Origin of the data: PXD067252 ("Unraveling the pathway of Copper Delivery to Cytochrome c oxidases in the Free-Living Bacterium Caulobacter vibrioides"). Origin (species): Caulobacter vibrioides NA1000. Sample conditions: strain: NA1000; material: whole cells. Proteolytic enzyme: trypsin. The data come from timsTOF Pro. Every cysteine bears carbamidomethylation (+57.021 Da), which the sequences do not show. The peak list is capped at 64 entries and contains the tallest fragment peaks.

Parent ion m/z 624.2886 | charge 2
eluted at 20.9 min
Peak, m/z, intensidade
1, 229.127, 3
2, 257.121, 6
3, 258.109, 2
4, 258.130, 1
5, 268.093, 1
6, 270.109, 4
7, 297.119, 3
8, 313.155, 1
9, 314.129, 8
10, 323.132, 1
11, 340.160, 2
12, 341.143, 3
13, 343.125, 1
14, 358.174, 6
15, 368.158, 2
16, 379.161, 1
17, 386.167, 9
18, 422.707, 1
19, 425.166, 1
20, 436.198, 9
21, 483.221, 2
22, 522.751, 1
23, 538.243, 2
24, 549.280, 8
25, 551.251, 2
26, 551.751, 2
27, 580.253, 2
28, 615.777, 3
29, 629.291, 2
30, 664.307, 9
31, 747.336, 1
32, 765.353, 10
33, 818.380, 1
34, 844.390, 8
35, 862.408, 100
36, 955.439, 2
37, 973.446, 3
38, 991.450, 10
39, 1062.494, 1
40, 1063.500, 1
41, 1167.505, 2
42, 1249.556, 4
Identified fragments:
  862.41 y7
  765.35 y6
  991.45 y8
  664.31 y5
  436.20 y3
  386.17 b5
  844.39 y7-H2O
  549.28 y4
  257.12 b4
  358.17 a5
  229.13 a4
  615.78 parent-NH3++
  973.45 y8-H2O
  483.22 b6
  580.25 y11-NH3++
  551.75 y10-NH3++
  368.16 b5-H2O
  551.25 y10-H2O++
  258.11 internal-GAE
  422.71 y7-H2O++
  747.34 y6-H2O
  1063.50 y9 iso1
  1062.49 y9
Rank 1: AGGAEPTDLTCR
Match confidence: confident
Next best: none in contention
PTMs: only the fixed ones; Molecular formula: C49H82N16O20S; Monoisotopic mass: 1246.5612 Da; Mass error: +1.2 ppm; Matched intensity: 83%; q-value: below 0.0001; Source protein: Aminobutyraldehyde dehydrogenase (CCNA_03278, A0A0H3CB81); Position in protein: 189-200; Taxon: Caulobacter vibrioides; Observed mass: 1246.563 Da; Stretches of unproven order: A1-G3, T10-R12